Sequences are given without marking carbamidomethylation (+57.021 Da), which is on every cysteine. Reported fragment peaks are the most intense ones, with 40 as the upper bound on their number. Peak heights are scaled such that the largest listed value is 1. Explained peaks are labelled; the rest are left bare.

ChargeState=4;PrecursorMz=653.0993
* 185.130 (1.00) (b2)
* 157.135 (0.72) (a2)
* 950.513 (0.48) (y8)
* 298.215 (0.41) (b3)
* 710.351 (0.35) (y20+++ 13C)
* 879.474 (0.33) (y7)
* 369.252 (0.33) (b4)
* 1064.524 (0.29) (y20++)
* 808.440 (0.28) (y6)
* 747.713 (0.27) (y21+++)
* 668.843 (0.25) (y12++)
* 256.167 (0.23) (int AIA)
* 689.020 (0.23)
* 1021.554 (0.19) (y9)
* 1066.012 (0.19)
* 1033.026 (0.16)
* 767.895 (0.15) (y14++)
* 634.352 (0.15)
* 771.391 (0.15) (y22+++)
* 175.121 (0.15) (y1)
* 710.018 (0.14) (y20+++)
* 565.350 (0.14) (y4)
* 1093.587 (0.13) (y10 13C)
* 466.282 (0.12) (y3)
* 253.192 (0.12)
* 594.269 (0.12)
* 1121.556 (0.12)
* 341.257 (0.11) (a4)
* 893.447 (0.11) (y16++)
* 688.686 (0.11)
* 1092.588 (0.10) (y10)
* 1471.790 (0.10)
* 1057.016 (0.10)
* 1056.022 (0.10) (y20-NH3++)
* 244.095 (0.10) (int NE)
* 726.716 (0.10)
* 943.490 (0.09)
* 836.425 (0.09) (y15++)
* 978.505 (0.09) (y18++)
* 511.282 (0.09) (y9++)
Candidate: LAIALGDAVNHPTPM[Oxidation]AAAANEVYKR (0.99)
Intensity explained: 81%; Backbone bonds with an ion: 17 of 24; Observed mass: 2608.368 Da; Residues the ladder does not order: L1-A2, G6-D7, A8-V9, P12-T13, P14-M15, N20-E21, Y23-K24

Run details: Origin (species): Homo sapiens. For digestion, trypsin was used. Precursors were fragmented using HCD.